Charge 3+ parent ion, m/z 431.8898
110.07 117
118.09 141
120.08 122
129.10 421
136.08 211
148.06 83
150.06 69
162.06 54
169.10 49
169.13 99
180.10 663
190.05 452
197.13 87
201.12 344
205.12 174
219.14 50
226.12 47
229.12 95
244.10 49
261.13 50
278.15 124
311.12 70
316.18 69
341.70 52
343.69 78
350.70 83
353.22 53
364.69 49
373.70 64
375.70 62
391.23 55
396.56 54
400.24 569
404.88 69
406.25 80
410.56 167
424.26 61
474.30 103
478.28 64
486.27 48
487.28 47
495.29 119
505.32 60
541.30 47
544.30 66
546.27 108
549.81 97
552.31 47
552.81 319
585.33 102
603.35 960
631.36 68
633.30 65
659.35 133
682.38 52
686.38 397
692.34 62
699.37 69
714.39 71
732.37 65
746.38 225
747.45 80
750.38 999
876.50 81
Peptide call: [Acetyl]-M[Oxidation]DLENKVKKM, confident
Molecular formula: C54H96N14O18S2; Monoisotopic mass: 1292.6468 Da; Intensity explained: 18%; Bond coverage: 8 of 9; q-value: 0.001; Protein match: Testin (TES, Q9UGI8); Protein's organism: Homo sapiens; Precursor neutral mass: 1292.648 Da; Order not shown by the fragments: N5-K6
Peak annotations: y1 (150.06), y2 (278.15), y3 (406.25), y4 (505.32), y6 (747.45), y7 (876.50), y8(2+) (495.29), y9(2+) (552.81), b1 (190.05), y2-NH3 (261.13), y9-NH3(2+) (544.30), a1 (162.06), prec-CH4SO(3+) (410.56)

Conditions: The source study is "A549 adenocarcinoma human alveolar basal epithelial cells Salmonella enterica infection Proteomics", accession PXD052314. Organisms in this study: Escherichia coli and Homo sapiens. Experimental condition: strain: A549; material: cells. No protease was used to prepare these peptides. The mass spectrometer used was Orbitrap Exploris 480, with HCD as the fragmentation method.